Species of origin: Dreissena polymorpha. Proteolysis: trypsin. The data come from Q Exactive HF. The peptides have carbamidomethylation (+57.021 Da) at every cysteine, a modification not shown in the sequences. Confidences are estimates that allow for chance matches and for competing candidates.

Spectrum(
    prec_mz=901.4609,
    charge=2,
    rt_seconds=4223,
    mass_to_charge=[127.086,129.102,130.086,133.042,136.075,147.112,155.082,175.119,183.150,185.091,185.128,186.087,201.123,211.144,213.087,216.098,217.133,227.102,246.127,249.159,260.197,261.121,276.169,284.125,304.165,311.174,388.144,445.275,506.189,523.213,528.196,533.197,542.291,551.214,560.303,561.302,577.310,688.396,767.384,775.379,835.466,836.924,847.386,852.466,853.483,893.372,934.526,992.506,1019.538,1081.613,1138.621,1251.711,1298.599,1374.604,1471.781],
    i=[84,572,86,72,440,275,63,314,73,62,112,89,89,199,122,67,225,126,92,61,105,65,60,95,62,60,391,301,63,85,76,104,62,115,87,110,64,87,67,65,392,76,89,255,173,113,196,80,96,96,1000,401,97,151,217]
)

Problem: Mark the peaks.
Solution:
  147.112 y1 +K
  260.197 y2 +I
  445.275 y4 +GQ
  560.303 y5 +D
  688.396 y6 +K
  835.466 y7 +F
  934.526 y8 +V
  1081.613 y9 +F
  1138.621 y10 +G
  1251.711 y11 +I
  1471.781 y13 +GY
  388.144 b4
  551.214 b5 +Y
  129.102 y1-H2O
  130.086 y1-NH3
  542.291 y5-H2O
  561.302 y10-NH3++
  533.197 b5-H2O
  523.213 a5
  186.087 internal QG
  216.098 internal SQ
  276.169 internal FK
  304.165 internal GFV
  136.075 Y immonium

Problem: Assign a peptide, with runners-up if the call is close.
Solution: DSQGYIGFVFKDGQIK, probability 0.99

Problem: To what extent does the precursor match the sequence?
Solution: The m/z calculates to 901.4596, so the error is +1.4 ppm.

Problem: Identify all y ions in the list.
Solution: y1, y2, y4, y5, y6, y7, y8, y9, y10, y11 and y13.

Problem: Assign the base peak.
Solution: The signal at m/z 1138.621 corresponds to y10, namely the last 10 residues (GFVFKDGQIK), charge 1+.